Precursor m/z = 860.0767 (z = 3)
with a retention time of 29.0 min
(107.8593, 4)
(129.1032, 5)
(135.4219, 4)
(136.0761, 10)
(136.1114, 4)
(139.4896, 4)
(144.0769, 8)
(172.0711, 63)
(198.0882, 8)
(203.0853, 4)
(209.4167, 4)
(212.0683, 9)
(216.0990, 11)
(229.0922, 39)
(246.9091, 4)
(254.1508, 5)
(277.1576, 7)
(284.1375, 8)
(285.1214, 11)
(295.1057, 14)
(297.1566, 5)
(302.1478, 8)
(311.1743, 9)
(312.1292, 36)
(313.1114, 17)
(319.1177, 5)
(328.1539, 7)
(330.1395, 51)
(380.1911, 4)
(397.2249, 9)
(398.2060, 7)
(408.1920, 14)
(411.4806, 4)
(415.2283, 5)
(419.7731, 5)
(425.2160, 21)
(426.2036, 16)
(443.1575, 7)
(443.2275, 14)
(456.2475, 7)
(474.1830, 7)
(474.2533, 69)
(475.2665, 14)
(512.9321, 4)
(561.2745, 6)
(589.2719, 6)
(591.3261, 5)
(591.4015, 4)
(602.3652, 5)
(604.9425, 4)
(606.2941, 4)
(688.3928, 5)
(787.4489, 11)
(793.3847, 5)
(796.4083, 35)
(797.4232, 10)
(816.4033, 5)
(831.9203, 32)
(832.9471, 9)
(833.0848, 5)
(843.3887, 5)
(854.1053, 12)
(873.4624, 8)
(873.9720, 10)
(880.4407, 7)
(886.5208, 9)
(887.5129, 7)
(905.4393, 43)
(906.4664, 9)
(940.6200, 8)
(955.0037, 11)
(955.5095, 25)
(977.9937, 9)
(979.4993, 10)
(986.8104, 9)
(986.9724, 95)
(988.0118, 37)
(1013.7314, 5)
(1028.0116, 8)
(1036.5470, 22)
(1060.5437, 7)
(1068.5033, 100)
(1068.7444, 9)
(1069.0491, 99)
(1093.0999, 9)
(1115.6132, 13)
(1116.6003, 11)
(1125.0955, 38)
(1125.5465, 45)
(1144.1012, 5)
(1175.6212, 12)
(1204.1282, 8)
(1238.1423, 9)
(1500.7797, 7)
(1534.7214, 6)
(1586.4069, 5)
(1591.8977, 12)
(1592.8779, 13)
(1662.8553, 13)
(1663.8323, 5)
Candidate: NGGTLYYM[Oxidation]APEHLNDVNAKPTEK (0.90)
Mods: oxidation on M8
Chemical formula: C112H172N30O38S
Error: -3.4 ppm
Share of listed intensity explained: 47%
Backbone bonds with an ion: 9 of 22
Protein's organism: Homo sapiens
Order not shown by the fragments: N1-G2, P10-K19, P20-K23
Identified fragments: 129.1032 y1-H2O; 136.0761 Y immonium; 144.0769 a2; 172.0711 b2; 198.0882 int(GGT-H2O); 212.0683 b3-NH3; 216.0990 int(GGT); 229.0922 b3; 312.1292 b4-H2O; 313.1114 b4-NH3; 330.1395 b4; 380.1911 int(EHL); 415.2283 a5; 425.2160 b5-H2O; 443.2275 b5; 456.2475 y4-H2O; 474.2533 y4; 606.2941 b6; 796.4083 y14 2+; 831.9203 y15 2+; 905.4393 y16 2+; 986.9724 y17 2+; 1068.5033 y18 2+; 1662.8553 y15

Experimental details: Sample organism: Homo sapiens. The peptides result from digestion with trypsin. How were the ions fragmented? By HCD.